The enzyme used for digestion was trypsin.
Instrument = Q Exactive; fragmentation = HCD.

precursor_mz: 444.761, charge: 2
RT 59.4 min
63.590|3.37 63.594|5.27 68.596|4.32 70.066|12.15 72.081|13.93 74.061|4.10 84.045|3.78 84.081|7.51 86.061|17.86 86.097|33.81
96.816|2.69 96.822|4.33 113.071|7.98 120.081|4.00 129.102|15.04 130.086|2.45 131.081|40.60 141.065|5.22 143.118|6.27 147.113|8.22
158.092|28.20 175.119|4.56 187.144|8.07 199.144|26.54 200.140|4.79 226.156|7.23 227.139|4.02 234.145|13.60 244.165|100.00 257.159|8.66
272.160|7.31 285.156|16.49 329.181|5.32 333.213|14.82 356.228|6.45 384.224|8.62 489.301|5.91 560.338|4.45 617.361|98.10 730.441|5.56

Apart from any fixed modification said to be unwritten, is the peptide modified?
Yep: carbamidomethylation on the N-terminus.

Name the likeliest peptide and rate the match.
[Carbamidomethyl]-TIGAGVVSK
Confidence in the match: highly likely
Other contenders: -

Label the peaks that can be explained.
72.081: V immonium
74.061: T immonium
84.081: K-NH3 immonium
86.097: L/I immonium
129.102: y1-H2O
130.086: y1-NH3
131.081: a1
147.113: y1
199.144: internal VV
234.145: y2
244.165: a2
272.160: b2
285.156: internal GAGV
329.181: b3
333.213: y3
489.301: y5
560.338: y6
617.361: y7
730.441: y8

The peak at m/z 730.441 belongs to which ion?
The peak at m/z 730.441 belongs to y8, i.e. the last 8 residues (IGAGVVSK), charge 1+.

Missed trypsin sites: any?
None present.